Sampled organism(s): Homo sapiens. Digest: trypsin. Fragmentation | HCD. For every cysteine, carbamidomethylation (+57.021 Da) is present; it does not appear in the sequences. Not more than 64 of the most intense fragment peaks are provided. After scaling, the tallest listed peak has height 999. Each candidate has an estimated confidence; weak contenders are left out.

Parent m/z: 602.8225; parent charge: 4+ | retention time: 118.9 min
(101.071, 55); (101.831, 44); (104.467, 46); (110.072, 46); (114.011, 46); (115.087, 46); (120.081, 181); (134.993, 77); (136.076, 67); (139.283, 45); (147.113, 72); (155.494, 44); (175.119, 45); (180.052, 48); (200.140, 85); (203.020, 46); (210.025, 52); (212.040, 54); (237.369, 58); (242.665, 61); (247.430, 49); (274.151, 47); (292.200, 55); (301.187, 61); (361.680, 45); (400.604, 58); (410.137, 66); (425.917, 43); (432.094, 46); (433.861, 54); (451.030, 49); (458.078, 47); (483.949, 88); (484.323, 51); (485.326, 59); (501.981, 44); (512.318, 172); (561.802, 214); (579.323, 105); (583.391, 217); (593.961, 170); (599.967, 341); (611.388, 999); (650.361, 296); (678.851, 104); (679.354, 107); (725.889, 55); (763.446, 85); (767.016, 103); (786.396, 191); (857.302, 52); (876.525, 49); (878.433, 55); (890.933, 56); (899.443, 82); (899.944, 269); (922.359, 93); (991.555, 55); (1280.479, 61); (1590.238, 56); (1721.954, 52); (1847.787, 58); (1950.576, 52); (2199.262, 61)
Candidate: IRELVPESQAYMDLLAFERK
Confidence in the match: 99%
Modifications: none | Observed mass: 2407.261 Da | Order not fixed by the main ion series: I1-L4, P6-E7, S8-Q9, A10-Y11, F17-R19
Annotated peaks:
| m/z | ion |
|---|---|
| 147.113 | y1 |
| 579.323 | y4 |
| 650.361 | y5 |
| 763.446 | y6 |
| 876.525 | y7 |
| 991.555 | y8 |
| 561.802 | y9^2 |
| 678.851 | y11^2 |
| 786.396 | y13^2 |
| 899.443 | y15^2 |
| 599.967 | y15^3 |
| 512.318 | b4 |
| 611.388 | b5 |
| 890.933 | y15-17^2 |
| 484.323 | a4 |
| 583.391 | a5 |
| 410.137 | int YMD |
| 101.071 | imm. Q |
| 120.081 | imm. F |
| 136.076 | imm. Y |
| 679.354 | y11^2 iso1 |